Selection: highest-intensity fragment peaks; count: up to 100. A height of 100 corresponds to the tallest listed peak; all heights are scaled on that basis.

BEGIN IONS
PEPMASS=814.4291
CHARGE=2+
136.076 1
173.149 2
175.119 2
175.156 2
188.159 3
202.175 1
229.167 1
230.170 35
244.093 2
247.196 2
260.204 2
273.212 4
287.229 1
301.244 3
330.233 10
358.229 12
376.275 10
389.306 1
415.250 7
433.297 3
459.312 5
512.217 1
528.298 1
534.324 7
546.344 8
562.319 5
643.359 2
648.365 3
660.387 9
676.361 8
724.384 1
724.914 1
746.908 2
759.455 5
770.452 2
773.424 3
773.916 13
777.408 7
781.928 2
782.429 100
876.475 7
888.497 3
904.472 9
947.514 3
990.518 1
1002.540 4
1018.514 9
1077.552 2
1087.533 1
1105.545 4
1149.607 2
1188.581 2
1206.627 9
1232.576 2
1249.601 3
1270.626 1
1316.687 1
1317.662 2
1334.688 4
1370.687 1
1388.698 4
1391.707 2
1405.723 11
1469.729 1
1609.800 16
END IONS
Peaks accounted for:
376.275: y1
724.384: y4
1270.626: y9
358.229: b1
415.250: b2
562.319: b3
676.361: b4
904.472: b6
1018.514: b7
1105.545: b8
459.312: y2-64
546.344: y3-64
660.387: y4-64
759.455: y5-64
888.497: y6-64
1002.540: y7-64
1149.607: y8-64
1206.627: y9-64
1087.533: b8-18
1188.581: b9-64
330.233: a1
534.324: a3
648.365: a4
876.475: a6
990.518: a7
1077.552: a8
782.429: p-64(2+)
230.170: intact tag
Shortlist: {"[+229.1629]-QGFNEVNSM[+15.9949]K[+229.1629]": "firm"}
Modified residues: a TMT 6/10/11-plex tag on the N-terminus, oxidation on M9 and a TMT 6/10/11-plex tag on K10
Chemical formula: C64[13C]8H116N16[15N]2O22S
Calculated mass: 1626.8441 Da
Mass error: -0.3 ppm
Cleavages seen: 8 of 9
Neutral mass: 1626.844 Da
Stretches of unproven order: E5-V6

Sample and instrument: Proteolysis was carried out with trypsin. The mass spectrometer was Orbitrap Fusion Lumos.